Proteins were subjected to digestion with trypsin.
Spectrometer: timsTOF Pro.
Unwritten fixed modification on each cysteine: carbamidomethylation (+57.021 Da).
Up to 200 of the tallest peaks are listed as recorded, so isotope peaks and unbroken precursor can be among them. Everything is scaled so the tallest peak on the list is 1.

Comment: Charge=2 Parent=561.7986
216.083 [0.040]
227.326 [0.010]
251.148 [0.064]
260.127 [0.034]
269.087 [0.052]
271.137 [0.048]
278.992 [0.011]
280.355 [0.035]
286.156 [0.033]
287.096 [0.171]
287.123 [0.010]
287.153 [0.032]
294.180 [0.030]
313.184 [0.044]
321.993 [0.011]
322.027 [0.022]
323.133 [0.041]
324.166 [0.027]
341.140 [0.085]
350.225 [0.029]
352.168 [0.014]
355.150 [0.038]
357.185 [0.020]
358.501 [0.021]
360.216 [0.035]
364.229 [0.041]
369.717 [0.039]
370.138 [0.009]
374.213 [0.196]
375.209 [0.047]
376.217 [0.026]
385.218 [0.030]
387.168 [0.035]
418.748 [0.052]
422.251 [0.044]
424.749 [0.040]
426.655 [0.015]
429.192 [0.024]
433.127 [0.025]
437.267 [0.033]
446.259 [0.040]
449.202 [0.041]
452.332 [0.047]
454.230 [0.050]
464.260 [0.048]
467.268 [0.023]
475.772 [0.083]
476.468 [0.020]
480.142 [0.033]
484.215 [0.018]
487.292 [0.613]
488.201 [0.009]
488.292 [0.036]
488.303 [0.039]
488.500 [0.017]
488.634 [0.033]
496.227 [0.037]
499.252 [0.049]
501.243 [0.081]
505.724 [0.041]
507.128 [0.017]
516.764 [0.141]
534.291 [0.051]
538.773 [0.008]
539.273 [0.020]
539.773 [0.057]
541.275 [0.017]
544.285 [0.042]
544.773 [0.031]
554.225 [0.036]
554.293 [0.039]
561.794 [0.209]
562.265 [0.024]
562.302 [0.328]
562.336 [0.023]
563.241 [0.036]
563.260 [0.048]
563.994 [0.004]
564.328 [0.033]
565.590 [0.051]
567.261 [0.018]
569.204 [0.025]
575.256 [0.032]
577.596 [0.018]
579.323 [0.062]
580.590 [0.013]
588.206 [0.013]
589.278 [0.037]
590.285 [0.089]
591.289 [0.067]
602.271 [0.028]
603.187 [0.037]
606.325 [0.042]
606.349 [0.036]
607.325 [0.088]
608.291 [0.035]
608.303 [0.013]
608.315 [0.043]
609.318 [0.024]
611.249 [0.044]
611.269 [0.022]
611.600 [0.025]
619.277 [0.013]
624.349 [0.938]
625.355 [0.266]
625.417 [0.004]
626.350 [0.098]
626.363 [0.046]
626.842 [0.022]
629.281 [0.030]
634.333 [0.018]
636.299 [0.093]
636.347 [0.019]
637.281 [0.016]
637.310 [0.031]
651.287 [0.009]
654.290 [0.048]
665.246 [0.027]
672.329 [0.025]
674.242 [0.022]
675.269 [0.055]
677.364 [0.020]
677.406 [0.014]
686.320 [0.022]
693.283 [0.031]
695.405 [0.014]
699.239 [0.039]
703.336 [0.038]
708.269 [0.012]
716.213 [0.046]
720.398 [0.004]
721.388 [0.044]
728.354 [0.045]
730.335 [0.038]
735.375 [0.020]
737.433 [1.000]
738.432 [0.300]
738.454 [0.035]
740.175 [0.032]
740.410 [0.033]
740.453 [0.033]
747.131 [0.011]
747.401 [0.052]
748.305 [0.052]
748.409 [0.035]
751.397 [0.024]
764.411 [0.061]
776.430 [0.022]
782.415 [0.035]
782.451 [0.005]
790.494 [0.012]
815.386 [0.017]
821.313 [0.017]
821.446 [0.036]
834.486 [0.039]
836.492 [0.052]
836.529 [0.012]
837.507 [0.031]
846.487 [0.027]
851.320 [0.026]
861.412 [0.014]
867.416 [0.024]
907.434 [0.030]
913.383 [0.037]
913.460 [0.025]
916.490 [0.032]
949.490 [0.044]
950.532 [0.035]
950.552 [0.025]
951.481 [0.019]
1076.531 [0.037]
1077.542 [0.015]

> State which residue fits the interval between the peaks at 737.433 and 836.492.
The gap is 99.059, which matches valine (V), residue mass 99.068.

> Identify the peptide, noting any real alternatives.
{"GDNVLHLAQR": "99%"}

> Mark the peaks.
737.433 is y6; 624.349 is y5; 487.292 is y4; 738.432 is y6 isotope; 625.355 is y5 isotope; 561.794 is prec++; 374.213 is y3; 287.096 is b3; 636.299 is b6; 607.325 is y5-NH3; 475.772 is y8++; 251.148 is int(LH); 269.087 is b3-H2O; 418.748 is y7++; 836.492 is y7; 499.252 is b5; 626.363 is y5 2nd isotope; 313.184 is int(LAQ); 364.229 is int(LHL); 488.292 is y4 isotope; 950.532 is y8; 467.268 is y8-NH3++; 357.185 is y3-NH3; 608.303 is a6; 619.277 is b6-NH3; 720.398 is y6-NH3

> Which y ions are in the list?
y3, y4, y5, y6, y7 and y8.

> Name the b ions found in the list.
b3, b5 and b6.

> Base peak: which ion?
m/z: 737.433 | Ion: y6 | Description: the last 6 residues (LHLAQR), charge 1+

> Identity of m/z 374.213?
The identity of the m/z 374.213 peak is y3: the last 3 residues (AQR), charge 1+.